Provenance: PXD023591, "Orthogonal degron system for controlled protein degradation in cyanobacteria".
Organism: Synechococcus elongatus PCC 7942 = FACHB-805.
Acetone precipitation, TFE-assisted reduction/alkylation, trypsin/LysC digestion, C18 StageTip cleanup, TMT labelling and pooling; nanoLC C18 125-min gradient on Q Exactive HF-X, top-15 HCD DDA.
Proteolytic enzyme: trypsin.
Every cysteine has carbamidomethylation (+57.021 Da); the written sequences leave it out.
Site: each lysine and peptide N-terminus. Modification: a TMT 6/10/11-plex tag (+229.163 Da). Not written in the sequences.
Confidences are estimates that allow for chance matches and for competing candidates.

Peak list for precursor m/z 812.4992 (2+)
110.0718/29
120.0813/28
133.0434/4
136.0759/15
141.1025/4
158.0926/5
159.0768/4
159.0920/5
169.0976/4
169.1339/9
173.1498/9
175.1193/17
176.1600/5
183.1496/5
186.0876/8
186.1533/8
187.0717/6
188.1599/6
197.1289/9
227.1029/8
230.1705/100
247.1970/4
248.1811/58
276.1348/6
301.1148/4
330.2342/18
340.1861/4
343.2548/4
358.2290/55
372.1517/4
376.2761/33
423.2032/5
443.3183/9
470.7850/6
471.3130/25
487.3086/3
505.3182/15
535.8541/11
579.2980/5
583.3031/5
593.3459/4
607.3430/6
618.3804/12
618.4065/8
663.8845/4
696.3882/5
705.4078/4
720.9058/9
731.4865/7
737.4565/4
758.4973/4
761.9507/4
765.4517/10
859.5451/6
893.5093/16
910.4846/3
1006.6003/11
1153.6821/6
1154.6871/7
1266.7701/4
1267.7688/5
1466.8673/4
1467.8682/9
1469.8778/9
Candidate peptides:
  QIFFQIIEK (99%)
Chemical formula: C73[13C]8H128N14[15N]2O18
Mass error: +2.3 ppm
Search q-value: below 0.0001
Organism: Synechococcus elongatus
Precursor neutral mass: 1622.984 Da
Peak annotations: 376.2761 y1, 505.3182 y2, 618.4065 y3, 731.4865 y4, 859.5451 y5, 1153.6821 y7, 1266.7701 y8, 358.2290 b1, 471.3130 b2, 618.3804 b3, 765.4517 b4, 893.5093 b5, 1006.6003 b6, 487.3086 y2-H2O, 330.2342 a1, 443.3183 a2, 737.4565 a4, 423.2032 internal FFQ, 120.0813 imm. F, 230.1705 whole tag, 1154.6871 y7 13C, 1267.7688 y8 13C